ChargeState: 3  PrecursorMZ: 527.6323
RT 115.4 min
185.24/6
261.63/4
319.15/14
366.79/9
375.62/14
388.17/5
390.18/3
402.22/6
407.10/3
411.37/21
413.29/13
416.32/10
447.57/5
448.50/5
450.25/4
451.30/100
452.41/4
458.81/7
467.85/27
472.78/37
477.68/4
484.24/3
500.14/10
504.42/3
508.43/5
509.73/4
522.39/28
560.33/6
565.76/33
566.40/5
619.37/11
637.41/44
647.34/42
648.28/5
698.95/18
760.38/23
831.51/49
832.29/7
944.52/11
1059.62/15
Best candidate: ALEDAFLAIDAK(+304.21)
Assignment confidence: very high, 99%
Mods: a TMTpro tag on K12; Molecular formula: C66[13C]7H118N14[15N]2O22; Error: -2.0 ppm; Intensity explained: 86%; Bonds covered: 8 of 11; Species: Homo sapiens; Measured neutral mass: 1579.875 Da; Order taken from the database: A1-L2, E3-A5
Identified fragments: 451.30 y1, 522.39 y2, 261.63 y2++, 637.41 y3, 319.15 y3++, 375.62 y4++, 411.37 y5++, 467.85 y6++, 698.95 y10++, 185.24 b2, 500.14 b5, 647.34 b6, 760.38 b7, 831.51 b8, 416.32 b8++, 944.52 b9, 472.78 b9++, 1059.62 b10, 565.76 b11++, 504.42 y2-H2O, 619.37 y3-H2O, 458.81 y6-H2O++, 452.41 y1 iso1, 648.28 b6 iso1

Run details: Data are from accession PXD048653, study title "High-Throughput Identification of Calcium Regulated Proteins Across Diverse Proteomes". Material from Homo sapiens was analysed. The sample: strain: HEK293T; material: cell lysate, soluble fraction after heating; treatment: thermal gradient 42-62 °C (PISA); fraction: 2. Digestion was done with trypsin. Note that the data were acquired on Orbitrap Eclipse with CID fragmentation. MS2 resolution: low (0.5 m/z tolerance).